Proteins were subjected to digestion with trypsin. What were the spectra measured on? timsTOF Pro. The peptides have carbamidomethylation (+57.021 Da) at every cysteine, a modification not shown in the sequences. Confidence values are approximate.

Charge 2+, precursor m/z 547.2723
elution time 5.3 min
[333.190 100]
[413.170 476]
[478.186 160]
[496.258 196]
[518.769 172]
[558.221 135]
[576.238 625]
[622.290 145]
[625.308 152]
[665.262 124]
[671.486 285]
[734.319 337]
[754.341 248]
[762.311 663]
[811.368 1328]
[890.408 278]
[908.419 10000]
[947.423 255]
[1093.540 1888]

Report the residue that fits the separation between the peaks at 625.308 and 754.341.
Difference 129.033, in line with glutamate (E) (residue mass 129.043).

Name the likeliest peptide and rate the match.
1. GKPGEEYWK, firm

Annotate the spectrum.
* 333.190 = y2
* 413.170 = internal-PGEE
* 496.258 = y3
* 625.308 = y4
* 754.341 = y5
* 762.311 = internal-PGEEYW
* 811.368 = y6
* 890.408 = y7-18
* 908.419 = y7
* 947.423 = b8
* 1093.540 = precursor

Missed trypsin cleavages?
The peptide contains none.

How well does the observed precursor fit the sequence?
The deviation from the calculated m/z of 547.2693 is +5.5 ppm.